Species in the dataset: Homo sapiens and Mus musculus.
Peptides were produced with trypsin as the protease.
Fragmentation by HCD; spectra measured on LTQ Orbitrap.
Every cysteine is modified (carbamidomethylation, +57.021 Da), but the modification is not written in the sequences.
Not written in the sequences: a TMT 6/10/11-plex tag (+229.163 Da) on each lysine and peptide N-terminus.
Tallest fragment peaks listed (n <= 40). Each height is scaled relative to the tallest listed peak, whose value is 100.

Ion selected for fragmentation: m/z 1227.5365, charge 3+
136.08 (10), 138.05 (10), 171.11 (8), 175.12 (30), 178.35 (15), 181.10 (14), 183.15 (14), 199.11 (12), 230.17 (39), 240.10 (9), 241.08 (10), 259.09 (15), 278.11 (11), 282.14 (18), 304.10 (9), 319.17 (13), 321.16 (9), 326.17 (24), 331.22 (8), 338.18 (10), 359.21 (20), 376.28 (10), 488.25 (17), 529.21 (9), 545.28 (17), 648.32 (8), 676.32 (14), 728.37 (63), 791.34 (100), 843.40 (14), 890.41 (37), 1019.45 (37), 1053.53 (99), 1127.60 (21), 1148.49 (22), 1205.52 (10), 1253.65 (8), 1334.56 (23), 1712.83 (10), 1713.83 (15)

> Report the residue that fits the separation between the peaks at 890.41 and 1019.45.
The interval measures 129.04 and matches glutamate (E), residue mass 129.04.

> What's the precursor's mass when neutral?
M = (m/z − 1.00728) × 3 = 3679.588 Da.

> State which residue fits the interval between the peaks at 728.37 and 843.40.
The difference is 115.03, which corresponds to aspartate (D), residue mass 115.03.

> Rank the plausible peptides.
EEGMDVEEGEM[Oxidation]GDDEAPTTCSIPIDYNLYR
Confidence: probable

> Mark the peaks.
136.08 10 immonium Y
138.05 10 unassigned
171.11 8 internal PT-CO
175.12 30 y1
178.35 15 unassigned
181.10 14 internal PT-H2O
183.15 14 unassigned
199.11 12 internal PT
230.17 39 intact tag
240.10 9 unassigned
241.08 10 internal EE-H2O
259.09 15 internal EE
278.11 11 internal YN
282.14 18 unassigned
304.10 9 internal GMD
319.17 13 unassigned
321.16 9 y2-NH3
326.17 24 internal PID
331.22 8 a1
338.18 10 y2
359.21 20 b1
376.28 10 unassigned
488.25 17 b2
529.21 9 unassigned
545.28 17 b3
648.32 8 a4
676.32 14 b4
728.37 63 y5
791.34 100 b5
843.40 14 y6
890.41 37 b6
1019.45 37 b7
1053.53 99 y8
1127.60 21 unassigned
1148.49 22 b8
1205.52 10 b9
1253.65 8 y10
1334.56 23 b10
1712.83 10 y14
1713.83 15 y14 13C

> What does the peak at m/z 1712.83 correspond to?
m/z 1712.83 represents y14, namely the last 14 residues (PTTCSIPIDYNLYR), charge 1+.

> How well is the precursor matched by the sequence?
The m/z should be 1227.5303 in theory, so the error is +5.0 ppm.

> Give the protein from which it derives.
THO complex subunit 1 (Thoc1, Q8R3N6, Mus musculus), residues 207 to 236.

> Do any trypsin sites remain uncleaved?
None were missed.